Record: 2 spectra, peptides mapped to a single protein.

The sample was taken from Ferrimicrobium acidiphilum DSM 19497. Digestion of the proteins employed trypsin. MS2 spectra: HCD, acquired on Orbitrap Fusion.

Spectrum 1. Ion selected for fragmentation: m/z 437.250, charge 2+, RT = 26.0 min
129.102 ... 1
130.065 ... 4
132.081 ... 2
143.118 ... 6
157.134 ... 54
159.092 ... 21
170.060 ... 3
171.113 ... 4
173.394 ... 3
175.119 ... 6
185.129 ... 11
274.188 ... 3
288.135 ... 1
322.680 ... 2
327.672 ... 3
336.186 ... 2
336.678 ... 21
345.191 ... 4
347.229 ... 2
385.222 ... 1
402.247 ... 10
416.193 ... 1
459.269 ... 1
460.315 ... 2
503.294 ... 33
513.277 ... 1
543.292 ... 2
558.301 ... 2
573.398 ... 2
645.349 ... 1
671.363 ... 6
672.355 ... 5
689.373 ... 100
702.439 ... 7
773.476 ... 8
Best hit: AIWTQVR
Match confidence: 99%
Explained peaks: 689.373 -> y5+, 157.134 -> a2+, 503.294 -> y4+, 159.092 -> W immonium, 336.678 -> y5-NH3++, 185.129 -> b2+, 402.247 -> y3+, 671.363 -> y5-H2O+, 175.119 -> y1+, 345.191 -> y5++, 274.188 -> y2+, 336.186 -> y5-H2O++, 416.193 -> int. WTQ, 288.135 -> int. WT, 385.222 -> y3-NH3+
Likely also present: VAEILTVK [z=2] - 171.113 -> b2+, 347.229 -> y3+, 460.315 -> y4+, 573.398 -> y5+, 702.439 -> y6+, 773.476 -> y7+

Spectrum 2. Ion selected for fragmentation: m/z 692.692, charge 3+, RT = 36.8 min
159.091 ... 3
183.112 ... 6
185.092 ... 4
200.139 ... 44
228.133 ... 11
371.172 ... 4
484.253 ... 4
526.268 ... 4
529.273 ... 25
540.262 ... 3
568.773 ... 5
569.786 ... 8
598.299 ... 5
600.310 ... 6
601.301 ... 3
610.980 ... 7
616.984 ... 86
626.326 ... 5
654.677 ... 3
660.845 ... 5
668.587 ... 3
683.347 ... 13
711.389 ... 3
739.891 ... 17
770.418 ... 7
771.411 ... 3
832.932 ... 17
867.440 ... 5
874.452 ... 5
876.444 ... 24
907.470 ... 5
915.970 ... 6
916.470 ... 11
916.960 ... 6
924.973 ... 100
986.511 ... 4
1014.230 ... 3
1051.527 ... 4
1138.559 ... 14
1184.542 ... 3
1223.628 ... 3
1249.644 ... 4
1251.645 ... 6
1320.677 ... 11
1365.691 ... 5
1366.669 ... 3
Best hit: NLPSWLNISSGHGLAPGGNGK
Match confidence: 99%
Explained peaks: 924.973 -> y19++, 616.984 -> y19+++, 200.139 -> a2+, 529.273 -> y6+, 876.444 -> y18++, 832.932 -> y17++, 739.891 -> y16++, 1138.559 -> y13+, 683.347 -> y15++, 228.133 -> b2+, 916.470 -> y19-H2O++ 13C, 569.786 -> y13++, 770.418 -> y9+, 1251.645 -> y14+, 915.970 -> y19-H2O++, 600.310 -> y7+, 598.299 -> b5+, 867.440 -> y18-H2O++, 626.326 -> y14++, 1365.691 -> y15+, 907.470 -> y10+, 185.092 -> int. PS, 371.172 -> int. PSW, 1051.527 -> y12+, 484.253 -> int. LPSW, 526.268 -> y12++, 711.389 -> b6+, 159.091 -> W immonium, 654.677 -> y20+++

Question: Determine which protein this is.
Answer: Ycf48-like protein (hcf1364, A0A0D8FQT2).

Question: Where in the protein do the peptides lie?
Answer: AIWTQVR (423-429), NLPSWLNISSGHGLAPGGNGK (578-598).

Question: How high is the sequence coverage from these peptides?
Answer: That is 28 of 625 residues, so 4%.